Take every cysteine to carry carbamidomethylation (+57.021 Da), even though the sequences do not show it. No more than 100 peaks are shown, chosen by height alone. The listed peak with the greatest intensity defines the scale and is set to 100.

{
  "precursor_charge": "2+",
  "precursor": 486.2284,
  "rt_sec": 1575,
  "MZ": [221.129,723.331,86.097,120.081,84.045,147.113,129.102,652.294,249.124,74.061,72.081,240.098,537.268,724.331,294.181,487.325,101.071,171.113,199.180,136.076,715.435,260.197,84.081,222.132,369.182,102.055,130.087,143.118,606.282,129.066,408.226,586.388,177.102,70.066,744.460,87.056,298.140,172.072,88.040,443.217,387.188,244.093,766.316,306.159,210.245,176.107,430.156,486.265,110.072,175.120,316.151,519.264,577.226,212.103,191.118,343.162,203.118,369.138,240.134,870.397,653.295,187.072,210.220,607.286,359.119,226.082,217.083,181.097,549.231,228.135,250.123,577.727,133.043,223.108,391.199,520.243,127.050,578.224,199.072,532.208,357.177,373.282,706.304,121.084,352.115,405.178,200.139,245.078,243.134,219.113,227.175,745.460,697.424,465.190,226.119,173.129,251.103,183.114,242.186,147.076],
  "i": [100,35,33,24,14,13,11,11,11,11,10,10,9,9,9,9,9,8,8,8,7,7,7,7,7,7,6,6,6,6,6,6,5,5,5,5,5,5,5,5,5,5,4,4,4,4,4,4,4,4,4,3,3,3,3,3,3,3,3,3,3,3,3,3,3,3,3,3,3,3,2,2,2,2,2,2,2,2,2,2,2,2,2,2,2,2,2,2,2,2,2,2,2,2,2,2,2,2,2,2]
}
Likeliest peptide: TFADENFK
Confidence: 99%
Other contenders: none in contention
Molecular formula: C44H62N10O15 | Calculated monoisotopic mass: 970.4396 Da | Precursor mass error: +2.7 ppm | Share of listed intensity explained: 54% | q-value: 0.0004 | From protein: Peptidyl-prolyl cis-trans isomerase (TGGT1_230520, S7V2B3) | Residues: 154-161
Annotation: 221.129: a2+, 723.331: y6+, 120.081: immonium F, 84.045: immonium E-H2O, 147.113: y1+, 129.102: y1-H2O+, 652.294: y5+, 249.124: b2+, 74.061: a1+, 537.268: y4+, 724.331: y6+ iso1, 294.181: y2+, 84.081: immonium K-NH3, 222.132: a2+ iso1, 102.055: immonium E, 130.087: y1-NH3+, 408.226: y3+, 87.056: immonium N, 88.040: immonium D, 244.093: int. EN, 430.156: int. ADEN, 191.118: int. FA-CO, 870.397: y7+, 653.295: y5+ iso1, 187.072: int. AD, 359.119: int. DEN, 226.082: int. EN-H2O, 217.083: int. DE-CO, 391.199: y3-NH3+, 520.243: y4-NH3+, 706.304: y6-NH3+, 121.084: immonium F iso1, 245.078: int. DE, 219.113: int. FA

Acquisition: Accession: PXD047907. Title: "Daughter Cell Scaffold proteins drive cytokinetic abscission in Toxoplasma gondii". This one is from Toxoplasma gondii GT1. Sample conditions: material: tachyzoites. The enzyme used for digestion was trypsin. For these measurements the instrument was Q Exactive.